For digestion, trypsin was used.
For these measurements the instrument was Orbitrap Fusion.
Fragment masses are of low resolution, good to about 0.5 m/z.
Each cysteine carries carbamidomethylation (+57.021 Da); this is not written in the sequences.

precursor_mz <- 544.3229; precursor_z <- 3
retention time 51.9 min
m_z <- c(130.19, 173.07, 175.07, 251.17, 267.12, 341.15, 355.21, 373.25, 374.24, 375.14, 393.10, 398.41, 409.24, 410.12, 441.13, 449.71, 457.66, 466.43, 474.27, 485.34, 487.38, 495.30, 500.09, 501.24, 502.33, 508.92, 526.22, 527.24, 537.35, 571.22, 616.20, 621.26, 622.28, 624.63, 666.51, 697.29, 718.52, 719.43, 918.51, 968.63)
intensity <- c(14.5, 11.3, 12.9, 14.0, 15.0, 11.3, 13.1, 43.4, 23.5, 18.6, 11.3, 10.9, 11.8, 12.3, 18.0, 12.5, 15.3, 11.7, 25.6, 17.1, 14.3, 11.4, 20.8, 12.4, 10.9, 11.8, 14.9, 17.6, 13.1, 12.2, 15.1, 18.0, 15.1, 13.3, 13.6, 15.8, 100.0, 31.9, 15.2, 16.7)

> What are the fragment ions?
175.07 [y1], 409.24 [y7²⁺], 457.66 [b9²⁺], 474.27 [y4], 495.30 [y9²⁺], 537.35 [b5-H2O], 621.26 [y5], 718.52 [y6], 719.43 [y6 iso1], 918.51 [y8]

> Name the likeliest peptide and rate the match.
{"QTILVSATVPFSVIR": "very high"}

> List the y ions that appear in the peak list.
y1, y4, y5, y6, y7, y8 and y9.

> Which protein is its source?
DEAD-box ATP-dependent RNA helicase 47, mitochondrial (RH47, Q8W4E1), residues 314 to 328; the same sequence is also encoded elsewhere (other genes: 3).